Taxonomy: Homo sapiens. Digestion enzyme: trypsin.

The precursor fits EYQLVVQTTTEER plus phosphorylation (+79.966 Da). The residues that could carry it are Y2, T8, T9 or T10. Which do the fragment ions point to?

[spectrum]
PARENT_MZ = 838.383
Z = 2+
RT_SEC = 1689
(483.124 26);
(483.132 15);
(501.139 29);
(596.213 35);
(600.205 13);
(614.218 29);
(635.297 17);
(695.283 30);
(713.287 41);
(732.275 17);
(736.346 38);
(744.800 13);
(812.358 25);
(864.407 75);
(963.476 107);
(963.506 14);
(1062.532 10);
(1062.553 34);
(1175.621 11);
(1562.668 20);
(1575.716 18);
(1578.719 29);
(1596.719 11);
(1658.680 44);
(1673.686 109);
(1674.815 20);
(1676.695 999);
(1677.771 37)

A modification at Y2 accounts for b5 at 713.287, y7 at 864.407 and y8 at 963.476, whereas one at T8 does not. Y2 accounts for b5 at 713.287, y7 at 864.407 and y8 at 963.476, which T9 cannot do. b5 at 713.287, y7 at 864.407 and y8 at 963.476 can be explained by Y2 but not by T10. Modification site Y2, peptide EY[Phospho]QLVVQTTTEER.

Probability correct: 99%
Marked peaks: 635.297 -> y5 | 736.346 -> y6 | 864.407 -> y7 | 963.476 -> y8 | 1062.553 -> y9 | 1175.621 -> y10 | 501.139 -> b3 | 614.218 -> b4 | 713.287 -> b5 | 812.358 -> b6 | 483.124 -> b3-H2O | 596.213 -> b4-H2O | 695.283 -> b5-H2O